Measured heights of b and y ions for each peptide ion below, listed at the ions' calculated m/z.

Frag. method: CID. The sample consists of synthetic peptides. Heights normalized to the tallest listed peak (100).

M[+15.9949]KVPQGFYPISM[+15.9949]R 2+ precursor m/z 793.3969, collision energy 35
276.138 (12) "b(2)"
375.206 (48) "b(3)"
409.186 (3) "y(3)"
600.317 (3) "b(5)"
606.298 (9) "y(10)(2+)"
619.323 (17) "y(5)"
655.832 (3) "y(11)(2+)"
657.339 (2) "b(6)"
719.879 (3) "y(12)(2+)"
782.387 (8) "y(6)"
804.407 (3) "b(7)"
929.455 (3) "y(7)"
967.471 (9) "b(8)"
986.476 (6) "y(8)"
1177.607 (3) "b(10)"
1211.588 (100) "y(10)"
1310.656 (9) "y(11)"

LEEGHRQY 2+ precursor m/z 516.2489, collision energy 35
182.081 (5) "y(1)"
243.134 (58) "b(2)"
302.154 (11) "y(4)(2+)"
310.140 (7) "y(2)"
330.664 (12) "y(5)(2+)"
361.683 (4) "b(6)(2+)"
372.177 (15) "b(3)"
395.186 (100) "y(6)(2+)"
425.712 (74) "b(7)(2+)"
429.198 (3) "b(4)"
459.707 (56) "y(7)(2+)"
466.241 (56) "y(3)"
566.257 (23) "b(5)"
603.300 (40) "y(4)"
660.321 (86) "y(5)"
722.358 (34) "b(6)"
789.364 (84) "y(6)"
850.417 (3) "b(7)"
918.406 (4) "y(7)"

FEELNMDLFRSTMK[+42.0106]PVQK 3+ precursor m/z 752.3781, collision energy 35
275.171 (1) "y(2)"
277.118 (10) "b(2)"
386.723 (2) "y(6)(2+)"
406.161 (8) "b(3)"
471.293 (10) "y(4)"
519.245 (4) "b(4)"
558.813 (11) "y(9)(2+)"
632.348 (12) "y(10)(2+)"
633.288 (6) "b(5)"
641.398 (7) "y(5)"
648.308 (8) "b(10)(2+)"
688.890 (15) "y(11)(2+)"
691.824 (4) "b(11)(2+)"
742.348 (21) "b(12)(2+)"
746.403 (5) "y(12)(2+)"
764.328 (2) "b(6)"
772.439 (15) "y(6)"
807.868 (5) "b(13)(2+)"
811.923 (17) "y(13)(2+)"
868.945 (42) "y(14)(2+)"
873.486 (4) "y(7)"
879.355 (5) "b(7)"
892.921 (7) "b(14)(2+)"
925.487 (33) "y(15)(2+)"
941.447 (5) "b(15)(2+)"
960.518 (8) "y(8)"
990.008 (100) "y(16)(2+)"
990.982 (9) "b(16)(2+)"
992.439 (4) "b(8)"
1054.529 (12) "y(17)(2+)"
1139.508 (2) "b(9)"

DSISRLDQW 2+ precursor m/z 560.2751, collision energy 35
203.066 (4) "b(2)"
205.097 (30) "y(1)"
316.150 (18) "b(3)"
333.156 (14) "y(2)"
403.182 (6) "b(4)"
448.183 (15) "y(3)"
458.230 (7) "b(8)(2+)"
459.246 (29) "y(7)(2+)"
502.762 (3) "y(8)(2+)"
672.367 (33) "b(6)"
717.368 (8) "y(5)"
787.394 (46) "b(7)"
804.400 (38) "y(6)"
915.453 (100) "b(8)"
917.484 (8) "y(7)"

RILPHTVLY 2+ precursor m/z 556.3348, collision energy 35
182.081 (5) "y(1)"
270.192 (1) "b(2)"
295.165 (13) "y(2)"
309.198 (3) "b(5)(2+)"
359.722 (25) "b(6)(2+)"
383.277 (13) "b(3)"
394.234 (1) "y(3)"
409.256 (68) "b(7)(2+)"
465.798 (100) "b(8)(2+)"
480.329 (2) "b(4)"
495.281 (3) "y(4)"
617.388 (8) "b(5)"
718.436 (5) "b(6)"
729.393 (8) "y(6)"
817.504 (17) "b(7)"
842.477 (2) "y(7)"
930.588 (4) "b(8)"

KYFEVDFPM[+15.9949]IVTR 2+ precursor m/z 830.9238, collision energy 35
276.167 (4) "y(2)"
292.166 (7) "b(2)"
375.235 (7) "y(3)"
439.234 (7) "b(3)"
440.241 (9) "y(7)(2+)"
488.319 (4) "y(4)"
568.277 (9) "b(4)"
611.810 (2) "y(10)(2+)"
635.354 (2) "y(5)"
667.345 (31) "b(5)"
732.407 (69) "y(6)"
766.876 (20) "y(12)(2+)"
782.372 (73) "b(6)"
879.476 (100) "y(7)"
929.440 (31) "b(7)"
994.503 (93) "y(8)"
1026.493 (2) "b(8)"
1093.571 (44) "y(9)"
1222.614 (29) "y(10)"
1286.613 (4) "b(10)"
1369.682 (38) "y(11)"
1385.681 (4) "b(11)"
1486.729 (4) "b(12)"
1532.745 (20) "y(12)"

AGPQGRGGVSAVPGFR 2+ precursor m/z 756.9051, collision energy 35
226.119 (4) "b(3)"
322.187 (1) "y(2)"
354.177 (2) "b(4)"
379.209 (3) "y(3)"
411.199 (2) "b(5)"
416.737 (10) "y(8)(2+)"
434.225 (1) "b(10)(2+)"
469.744 (2) "b(11)(2+)"
476.262 (70) "y(4)"
551.809 (3) "y(11)(2+)"
567.300 (15) "b(6)"
567.804 (5) "b(13)(2+)"
575.330 (10) "y(5)"
580.320 (5) "y(12)(2+)"
596.315 (2) "b(14)(2+)"
624.321 (3) "b(7)"
644.349 (3) "y(13)(2+)"
646.367 (12) "y(6)"
669.849 (2) "b(15)(2+)"
681.343 (3) "b(8)"
692.876 (8) "y(14)(2+)"
721.387 (7) "y(15)(2+)"
733.399 (18) "y(7)"
780.411 (3) "b(9)"
832.468 (5) "y(8)"
867.443 (4) "b(10)"
889.489 (10) "y(9)"
938.480 (16) "b(11)"
946.510 (52) "y(10)"
1037.549 (100) "b(12)"
1191.623 (3) "b(14)"
1338.691 (18) "b(15)"

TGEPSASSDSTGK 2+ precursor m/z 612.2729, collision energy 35
288.119 (23) "b(3)"
305.182 (2) "y(3)"
392.214 (5) "y(4)"
468.717 (81) "y(10)(2+)"
472.204 (1) "b(5)"
507.241 (4) "y(5)"
533.238 (9) "y(11)(2+)"
543.241 (10) "b(6)"
594.273 (26) "y(6)"
630.273 (5) "b(7)"
681.305 (17) "y(7)"
717.305 (2) "b(8)"
752.342 (5) "y(8)"
832.332 (5) "b(9)"
839.374 (4) "y(9)"
936.427 (100) "y(10)"
1077.433 (1) "b(12)"

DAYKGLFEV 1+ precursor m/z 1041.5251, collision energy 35
350.135 (5) "b(3)"
394.197 (1) "y(3)"
478.230 (6) "b(4)"
535.251 (14) "b(5)"
564.303 (3) "y(5)"
648.335 (64) "b(6)"
692.398 (48) "y(6)"
795.404 (84) "b(7)"
855.461 (33) "y(7)"
924.446 (100) "b(8)"
926.498 (37) "y(8)"

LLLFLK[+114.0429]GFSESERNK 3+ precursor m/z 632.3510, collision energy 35
227.175 (13) "b(2)"
261.156 (3) "y(2)"
340.259 (5) "b(3)"
417.257 (2) "y(3)"
425.207 (3) "y(7)(2+)"
487.328 (3) "b(4)"
498.741 (2) "y(8)(2+)"
527.252 (17) "y(9)(2+)"
546.299 (2) "y(4)"
567.340 (2) "b(9)(2+)"
600.412 (4) "b(5)"
648.321 (18) "y(10)(2+)"
704.863 (47) "y(11)(2+)"
762.374 (2) "y(6)"
778.397 (52) "y(12)(2+)"
817.949 (3) "b(13)(2+)"
834.939 (100) "y(13)(2+)"
842.550 (7) "b(6)"
849.406 (2) "y(7)"
874.970 (2) "b(14)(2+)"
891.481 (12) "y(14)(2+)"
1053.496 (1) "y(9)"

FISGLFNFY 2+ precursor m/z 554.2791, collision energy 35
182.081 (29) "y(1)"
261.160 (6) "b(2)"
329.150 (26) "y(2)"
348.192 (5) "b(3)"
405.213 (9) "b(4)"
443.193 (28) "y(3)"
518.297 (100) "b(5)"
590.261 (96) "y(4)"
665.366 (35) "b(6)"
703.345 (2) "y(5)"
760.366 (4) "y(6)"
779.409 (23) "b(7)"
847.398 (10) "y(7)"
926.477 (58) "b(8)"
960.483 (9) "y(8)"